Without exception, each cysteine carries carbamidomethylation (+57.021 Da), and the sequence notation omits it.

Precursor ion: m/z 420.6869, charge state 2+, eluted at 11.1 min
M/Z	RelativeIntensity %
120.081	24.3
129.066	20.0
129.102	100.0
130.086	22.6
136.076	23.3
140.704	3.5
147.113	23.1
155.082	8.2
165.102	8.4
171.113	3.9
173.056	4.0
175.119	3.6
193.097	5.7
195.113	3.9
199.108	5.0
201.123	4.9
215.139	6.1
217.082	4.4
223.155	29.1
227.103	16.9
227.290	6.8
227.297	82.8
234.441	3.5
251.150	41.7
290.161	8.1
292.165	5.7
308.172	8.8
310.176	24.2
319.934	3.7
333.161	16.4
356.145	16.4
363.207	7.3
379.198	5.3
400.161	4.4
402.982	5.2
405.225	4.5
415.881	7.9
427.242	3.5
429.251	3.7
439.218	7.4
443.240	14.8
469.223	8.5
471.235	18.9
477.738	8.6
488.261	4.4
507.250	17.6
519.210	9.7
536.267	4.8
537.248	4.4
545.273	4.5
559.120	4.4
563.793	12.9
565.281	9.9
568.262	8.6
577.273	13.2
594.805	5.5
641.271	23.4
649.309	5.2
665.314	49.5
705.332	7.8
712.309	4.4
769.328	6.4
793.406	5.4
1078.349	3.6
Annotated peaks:
* 120.081 = immonium F
* 129.066 = b2
* 175.119 = y1
* 405.225 = y3-CH4SO
* 469.223 = y3
* 577.273 = y5-CH4SO
* 641.271 = y5
* 705.332 = y7-CH4SO
* 712.309 = y6
* 769.328 = y7
Peptide candidates: {"AGAGDFM[+15.9949]R": 0.90}
Mods: oxidation on M7 | Elemental formula: C34H53N11O12S | Calculated monoisotopic mass: 839.3596 Da | Precursor mass error: -0.4 ppm | Bonds covered: 5 of 7 | Protein match: Peptidyl-prolyl cis-trans isomerase FKBP10 (FKBP10, Q96AY3) | Location: 283-290 | Organism: Homo sapiens

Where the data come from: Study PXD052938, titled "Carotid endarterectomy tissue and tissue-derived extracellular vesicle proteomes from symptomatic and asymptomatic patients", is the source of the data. Taxon: Homo sapiens. Enzyme: trypsin. Spectra were acquired by HCD fragmentation; the instrument was Orbitrap Exploris 480.